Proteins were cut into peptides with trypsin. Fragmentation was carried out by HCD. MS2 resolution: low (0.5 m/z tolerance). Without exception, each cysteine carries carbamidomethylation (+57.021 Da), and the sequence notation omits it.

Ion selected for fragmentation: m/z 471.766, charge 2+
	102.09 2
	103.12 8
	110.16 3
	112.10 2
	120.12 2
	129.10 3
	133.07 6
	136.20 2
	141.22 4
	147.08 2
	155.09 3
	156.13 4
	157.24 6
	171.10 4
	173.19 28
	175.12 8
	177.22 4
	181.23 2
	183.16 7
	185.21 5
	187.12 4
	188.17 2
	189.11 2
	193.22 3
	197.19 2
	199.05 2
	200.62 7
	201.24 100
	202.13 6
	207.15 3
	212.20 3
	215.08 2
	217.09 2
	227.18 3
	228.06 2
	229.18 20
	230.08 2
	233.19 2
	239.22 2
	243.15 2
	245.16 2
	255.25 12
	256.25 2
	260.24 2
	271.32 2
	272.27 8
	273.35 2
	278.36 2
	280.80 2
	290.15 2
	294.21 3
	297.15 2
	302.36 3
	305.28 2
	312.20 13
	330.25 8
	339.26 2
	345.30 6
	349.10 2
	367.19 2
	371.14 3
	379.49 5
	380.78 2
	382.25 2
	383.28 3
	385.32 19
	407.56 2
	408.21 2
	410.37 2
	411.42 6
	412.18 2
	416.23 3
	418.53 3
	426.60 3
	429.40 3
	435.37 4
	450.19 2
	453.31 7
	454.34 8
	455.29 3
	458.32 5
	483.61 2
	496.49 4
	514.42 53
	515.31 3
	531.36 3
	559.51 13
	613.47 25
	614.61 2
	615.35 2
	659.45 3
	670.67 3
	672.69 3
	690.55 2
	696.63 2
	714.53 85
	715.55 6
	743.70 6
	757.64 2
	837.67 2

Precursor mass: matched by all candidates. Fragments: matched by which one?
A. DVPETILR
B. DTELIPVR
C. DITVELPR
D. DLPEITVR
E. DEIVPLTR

Best fit: C
A count of matched b and y ions gives 3 for A, 4 for B, 9 for C, 5 for D and 2 for E.

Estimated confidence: confident, 99%
Interpreted peaks:
157.24 y1-H2O
175.12 y1
201.24 a2
229.18 b2
255.25 y2-NH3
272.27 y2
312.20 b3-H2O
330.25 b3
385.32 y3
429.40 b4
514.42 y4
515.31 y4 13C
613.47 y5
614.61 y5 13C
714.53 y6
715.55 y6 13C